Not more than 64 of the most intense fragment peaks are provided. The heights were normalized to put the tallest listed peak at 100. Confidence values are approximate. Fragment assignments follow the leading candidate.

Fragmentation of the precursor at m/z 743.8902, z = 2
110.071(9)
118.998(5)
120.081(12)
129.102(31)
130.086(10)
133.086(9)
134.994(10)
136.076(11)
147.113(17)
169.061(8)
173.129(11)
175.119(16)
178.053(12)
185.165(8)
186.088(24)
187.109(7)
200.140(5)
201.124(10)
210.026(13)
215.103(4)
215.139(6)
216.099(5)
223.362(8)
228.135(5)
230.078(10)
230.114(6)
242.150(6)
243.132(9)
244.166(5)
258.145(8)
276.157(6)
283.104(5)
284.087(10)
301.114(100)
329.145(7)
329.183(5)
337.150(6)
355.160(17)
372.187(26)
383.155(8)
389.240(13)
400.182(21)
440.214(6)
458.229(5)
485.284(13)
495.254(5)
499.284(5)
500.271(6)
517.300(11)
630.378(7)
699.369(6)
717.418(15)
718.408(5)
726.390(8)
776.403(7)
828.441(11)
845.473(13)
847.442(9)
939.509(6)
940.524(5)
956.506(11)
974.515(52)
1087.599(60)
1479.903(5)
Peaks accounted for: 147.11 (y1); 276.16 (y2); 389.24 (y3); 517.30 (y4); 630.38 (y5); 717.42 (y6); 845.47 (y7); 974.52 (y8); 1087.60 (y9); 186.09 (b2); 301.11 (b3); 400.18 (b4); 129.10 (y1-H2O); 130.09 (y1-NH3); 258.15 (y2-H2O); 499.28 (y4-H2O); 500.27 (y4-NH3); 828.44 (y7-NH3); 956.51 (y8-H2O); 699.37 (y12-H2O^2); 169.06 (b2-NH3); 283.10 (b3-H2O); 284.09 (b3-NH3); 383.16 (b4-NH3); 495.25 (b5-H2O); 372.19 (a4); 173.13 (internal SL-CO); 187.11 (internal DV-CO); 201.12 (internal SL); 215.10 (internal DV); 215.14 (internal IE-CO); 216.10 (internal QS); 230.08 (internal ND); 242.15 (internal LQ); 243.13 (internal IE); 329.15 (internal NDV); 329.18 (internal QSL)
Matches:
#1 ANDVIEQSLQLEK	confident
Mass error: -1.1 ppm
Matched intensity: 72%
Backbone bonds with an ion: 11 of 12
From protein: Guanine nucleotide-binding protein alpha-1 subunit (GPA1, P08539)
Residues: 23-35
Protein's organism: Saccharomyces cerevisiae

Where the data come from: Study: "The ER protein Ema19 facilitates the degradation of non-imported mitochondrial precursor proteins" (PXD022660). Species listed for the study: Chlamydomonas reinhardtii and Saccharomyces cerevisiae. The sample: material: cell lysate; medium: full medium with 2% glucose; extract: GFP-Trap co-immunoprecipitation, on-bead tryptic digest. Proteins were digested with trypsin. The instrument was Q Exactive HF. Fragment peaks have been charge-reduced to 1+ wherever their charge could be determined.